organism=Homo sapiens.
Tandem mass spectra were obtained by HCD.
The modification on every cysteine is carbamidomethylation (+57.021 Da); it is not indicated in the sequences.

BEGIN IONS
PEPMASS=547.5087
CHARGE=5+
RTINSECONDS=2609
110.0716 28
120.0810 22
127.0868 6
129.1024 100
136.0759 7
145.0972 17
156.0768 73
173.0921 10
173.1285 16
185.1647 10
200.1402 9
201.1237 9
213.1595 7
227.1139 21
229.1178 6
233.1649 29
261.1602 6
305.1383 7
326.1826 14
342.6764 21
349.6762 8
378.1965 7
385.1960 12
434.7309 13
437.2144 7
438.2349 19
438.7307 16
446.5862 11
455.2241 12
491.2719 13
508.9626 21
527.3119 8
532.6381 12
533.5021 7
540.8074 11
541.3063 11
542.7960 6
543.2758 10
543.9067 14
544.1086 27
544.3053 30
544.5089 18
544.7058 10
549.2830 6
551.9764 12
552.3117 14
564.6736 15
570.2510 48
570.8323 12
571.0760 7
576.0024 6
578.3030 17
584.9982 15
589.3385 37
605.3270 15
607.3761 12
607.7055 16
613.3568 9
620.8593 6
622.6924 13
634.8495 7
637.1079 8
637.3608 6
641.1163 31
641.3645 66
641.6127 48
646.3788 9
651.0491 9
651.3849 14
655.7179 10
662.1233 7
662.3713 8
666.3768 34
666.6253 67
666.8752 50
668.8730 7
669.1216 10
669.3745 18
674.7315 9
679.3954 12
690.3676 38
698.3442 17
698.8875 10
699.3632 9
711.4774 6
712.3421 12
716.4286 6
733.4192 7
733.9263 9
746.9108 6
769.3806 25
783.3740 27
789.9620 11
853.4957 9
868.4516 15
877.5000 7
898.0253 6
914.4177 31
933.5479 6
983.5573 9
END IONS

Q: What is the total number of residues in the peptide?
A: Length: 24 residues.

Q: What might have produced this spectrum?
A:
1. ATGRYYAMKILKKEVIVAKDEVAH (very high, 99%)

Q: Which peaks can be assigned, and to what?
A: {"156.0768": "y1", "227.1139": "y2", "326.1826": "y3", "455.2241": "y4", "570.2510": "y5", "698.3442": "y6", "349.6762": "y6(2+)", "769.3806": "y7", "385.1960": "y7(2+)", "868.4516": "y8", "434.7309": "y8(2+)", "491.2719": "y9(2+)", "540.8074": "y10(2+)", "605.3270": "y11(2+)", "669.3745": "y12(2+)", "446.5862": "y12(3+)", "733.4192": "y13(2+)", "789.9620": "y14(2+)", "564.6736": "y15(3+)", "607.3761": "y16(3+)", "651.0491": "y17(3+)", "674.7315": "y18(3+)", "173.0921": "b2", "549.2830": "b5", "712.3421": "b6", "783.3740": "b7", "914.4177": "b8", "578.3030": "b10(2+)", "634.8495": "b11(2+)", "698.8875": "b12(2+)", "508.9626": "b13(3+)", "551.9764": "b14(3+)", "584.9982": "b15(3+)", "622.6924": "b16(3+)", "655.7179": "b17(3+)", "679.3954": "b18(3+)", "437.2144": "y4-18", "145.0972": "a2", "543.9067": "p-18(5+)", "544.1086": "p-17(5+)", "185.1647": "int(VI-28)", "200.1402": "int(AK)", "201.1237": "int(EV-28)", "213.1595": "int(VI)", "229.1178": "int(EV)", "110.0716": "imm(H)", "136.0759": "imm(Y)", "541.3063": "y10(2+) iso1", "544.3053": "p-17(5+) iso1", "544.5089": "p-17(5+) iso2", "544.7058": "p-17(5+) iso3", "552.3117": "b14(3+) iso1", "607.7055": "y16(3+) iso1", "651.3849": "y17(3+) iso1", "733.9263": "y13(2+) iso1"}

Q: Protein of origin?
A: RAC-alpha serine/threonine-protein kinase (AKT1, P31749), residues 171 to 194.

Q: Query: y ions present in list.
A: y1, y2, y3, y4, y5, y6, y7, y8, y9, y10, y11, y12, y13, y14, y15, y16, y17 and y18.

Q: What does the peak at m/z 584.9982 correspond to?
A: The m/z 584.9982 peak is b15(3+), meaning the first 15 residues (ATGRYYAMKILKKEV), charge 3+.